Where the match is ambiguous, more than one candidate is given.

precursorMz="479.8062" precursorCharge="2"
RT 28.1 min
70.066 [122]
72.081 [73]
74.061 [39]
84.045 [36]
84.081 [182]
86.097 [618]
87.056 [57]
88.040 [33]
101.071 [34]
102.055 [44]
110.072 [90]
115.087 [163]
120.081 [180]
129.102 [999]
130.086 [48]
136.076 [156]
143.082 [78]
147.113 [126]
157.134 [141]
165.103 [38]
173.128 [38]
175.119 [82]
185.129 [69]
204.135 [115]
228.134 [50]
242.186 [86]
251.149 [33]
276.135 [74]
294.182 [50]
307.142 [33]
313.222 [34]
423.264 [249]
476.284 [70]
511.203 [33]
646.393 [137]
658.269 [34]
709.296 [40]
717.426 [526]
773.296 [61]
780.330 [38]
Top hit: IKAGLLSTR
Confidence: 0.99
Lower-ranked matches: -
Mods: none
Formula: C42H79N13O12
Precursor mass error: +0.8 ppm
Backbone bonds with an ion: 5 of 8
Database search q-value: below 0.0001
Protein: Multifunctional fusion protein (A0A7M7LJ07)
Species: Nasonia vitripennis
Measured neutral mass: 957.598 Da
Marked peaks:
m/z 86.097: L/I immonium
m/z 717.426: y7
m/z 423.264: y8++
m/z 84.081: K-NH3 immonium
m/z 646.393: y6
m/z 242.186: b2
m/z 175.119: y1
m/z 476.284: y4
m/z 74.061: T immonium
m/z 313.222: b3

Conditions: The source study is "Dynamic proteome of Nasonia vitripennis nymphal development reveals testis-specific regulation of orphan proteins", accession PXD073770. Species: Nasonia vitripennis. Proteins were digested with trypsin. Spectra from Q Exactive HF.